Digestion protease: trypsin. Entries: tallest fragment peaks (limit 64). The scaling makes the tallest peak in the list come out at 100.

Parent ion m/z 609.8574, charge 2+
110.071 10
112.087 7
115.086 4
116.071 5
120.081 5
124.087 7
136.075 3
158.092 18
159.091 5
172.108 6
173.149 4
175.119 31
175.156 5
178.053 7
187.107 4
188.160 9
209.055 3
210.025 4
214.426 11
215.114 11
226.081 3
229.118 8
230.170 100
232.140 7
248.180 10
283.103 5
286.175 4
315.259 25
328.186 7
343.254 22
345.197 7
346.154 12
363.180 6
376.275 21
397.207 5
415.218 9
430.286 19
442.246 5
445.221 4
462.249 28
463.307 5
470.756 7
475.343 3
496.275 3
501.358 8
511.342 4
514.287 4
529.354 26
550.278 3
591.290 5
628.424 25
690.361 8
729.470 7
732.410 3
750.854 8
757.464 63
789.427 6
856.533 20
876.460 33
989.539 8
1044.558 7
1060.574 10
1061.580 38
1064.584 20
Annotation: 175.119: y1, 232.140: y2, 363.180: y3, 462.249: y4, 591.290: y5, 690.361: y6, 789.427: y7, 876.460: y8, 343.254: b1, 430.286: b2, 529.354: b3, 628.424: b4, 757.464: b5, 856.533: b6, 158.092: y1-NH3, 215.114: y2-NH3, 346.154: y3-NH3, 445.221: y4-NH3, 511.342: b3-H2O, 315.259: a1, 501.358: a3, 729.470: a5, 187.107: internal SV, 229.118: internal VE, 286.175: internal SVV, 328.186: internal VVE, 415.218: internal SVVE, 112.087: immonium R-NH3, 230.170: tag ion
Rank 1: (+229.16)-ISVVEVMGR
Assignment confidence: 99%
Runners-up: none
PTMs: a TMT 6/10/11-plex tag on the N-terminus
Calculated monoisotopic mass: 1217.7005 Da
Mass error: -0.2 ppm
Bond coverage: 8 of 8
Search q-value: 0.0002
Order not shown by the fragments: none